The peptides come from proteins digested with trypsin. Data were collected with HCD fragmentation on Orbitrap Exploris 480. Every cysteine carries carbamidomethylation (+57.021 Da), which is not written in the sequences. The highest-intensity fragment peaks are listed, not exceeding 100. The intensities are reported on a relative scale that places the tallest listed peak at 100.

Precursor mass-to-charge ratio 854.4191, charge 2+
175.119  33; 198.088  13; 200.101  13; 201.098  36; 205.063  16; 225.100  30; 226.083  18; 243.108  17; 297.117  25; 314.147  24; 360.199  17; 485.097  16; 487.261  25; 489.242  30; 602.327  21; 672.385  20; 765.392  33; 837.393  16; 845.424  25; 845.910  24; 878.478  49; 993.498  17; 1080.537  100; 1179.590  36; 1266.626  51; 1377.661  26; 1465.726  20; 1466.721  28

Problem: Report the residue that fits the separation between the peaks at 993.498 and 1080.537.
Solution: The separation is 87.039, consistent with serine (S) at residue mass 87.032.

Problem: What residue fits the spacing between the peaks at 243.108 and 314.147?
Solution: The gap is 71.039, which matches alanine (A), residue mass 71.037.

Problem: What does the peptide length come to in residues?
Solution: Its length is 15 residues.

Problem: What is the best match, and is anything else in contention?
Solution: QNAQSVSDIYIEANR
Probability: 0.99

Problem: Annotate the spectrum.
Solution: 175.119 (y1), 360.199 (y3), 489.242 (y4), 602.327 (y5), 765.392 (y6), 878.478 (y7), 993.498 (y8), 1080.537 (y9), 1179.590 (y10), 1266.626 (y11), 1465.726 (y13), 243.108 (b2), 314.147 (b3), 1377.661 (y12-NH3), 225.100 (b2-H2O), 226.083 (b2-NH3), 297.117 (b3-NH3), 845.424 (prec-H2O 2+), 845.910 (prec-NH3 2+), 200.101 (AQ internal), 1466.721 (y13 M+1)

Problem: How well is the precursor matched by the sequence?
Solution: Calculated m/z 854.4185 implies an error of +0.7 ppm.